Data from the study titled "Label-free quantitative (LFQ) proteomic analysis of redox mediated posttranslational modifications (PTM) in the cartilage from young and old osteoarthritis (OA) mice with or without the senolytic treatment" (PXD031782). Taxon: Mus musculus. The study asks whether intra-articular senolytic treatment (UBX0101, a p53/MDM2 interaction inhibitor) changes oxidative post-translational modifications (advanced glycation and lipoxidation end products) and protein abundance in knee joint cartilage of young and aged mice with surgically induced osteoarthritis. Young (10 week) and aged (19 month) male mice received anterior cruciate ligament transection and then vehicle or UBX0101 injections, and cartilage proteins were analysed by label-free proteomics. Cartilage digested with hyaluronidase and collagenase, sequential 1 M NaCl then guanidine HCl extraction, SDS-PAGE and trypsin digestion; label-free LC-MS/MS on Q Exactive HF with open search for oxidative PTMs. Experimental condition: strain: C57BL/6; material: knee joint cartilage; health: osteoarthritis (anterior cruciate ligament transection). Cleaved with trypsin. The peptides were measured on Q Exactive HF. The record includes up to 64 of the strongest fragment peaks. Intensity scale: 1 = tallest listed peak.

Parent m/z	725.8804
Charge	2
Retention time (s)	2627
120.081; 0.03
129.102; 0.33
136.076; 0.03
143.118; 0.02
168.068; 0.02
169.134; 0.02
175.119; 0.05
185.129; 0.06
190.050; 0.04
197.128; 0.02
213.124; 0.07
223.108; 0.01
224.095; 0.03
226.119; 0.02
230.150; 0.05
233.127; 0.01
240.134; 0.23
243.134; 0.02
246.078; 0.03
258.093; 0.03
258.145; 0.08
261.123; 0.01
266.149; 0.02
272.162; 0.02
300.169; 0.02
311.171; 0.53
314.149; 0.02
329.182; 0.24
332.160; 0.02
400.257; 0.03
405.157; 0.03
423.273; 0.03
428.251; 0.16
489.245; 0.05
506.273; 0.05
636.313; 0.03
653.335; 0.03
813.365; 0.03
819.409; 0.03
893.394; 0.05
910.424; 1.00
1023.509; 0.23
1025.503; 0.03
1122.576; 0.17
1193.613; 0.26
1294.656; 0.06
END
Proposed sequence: [+57.0215]-VTAVIPC[+57.0215]FPYAR
Assignment confidence: probable, 90%
PTMs: carbamidomethylation on the N-terminus and carbamidomethylation on C7 | Formula: C67H103N17O17S | Theoretical neutral mass: 1449.7439 Da | Mass error: +1.6 ppm | Explained intensity: 88% | Bond coverage: 9 of 11 | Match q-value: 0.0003 | Precursor neutral mass: 1449.746 Da
What each peak is: [(910.424, "y7"), (311.171, "b3-H2O"), (129.102, "a1"), (1193.613, "y10"), (329.182, "b3"), (1023.509, "y8"), (240.134, "b2-H2O"), (1122.576, "y9"), (428.251, "b4"), (258.145, "b2"), (1294.656, "y11"), (175.119, "y1"), (489.245, "y4-NH3"), (230.150, "a2"), (506.273, "y4"), (893.394, "y7-NH3"), (405.157, "int PC[+57.0215]F"), (653.335, "y5"), (636.313, "y5-NH3"), (400.257, "a4"), (136.076, "imm. Y"), (120.081, "imm. F"), (813.365, "y6"), (272.162, "int TAV"), (332.160, "int PYA"), (261.123, "int PY"), (233.127, "int PY-CO")]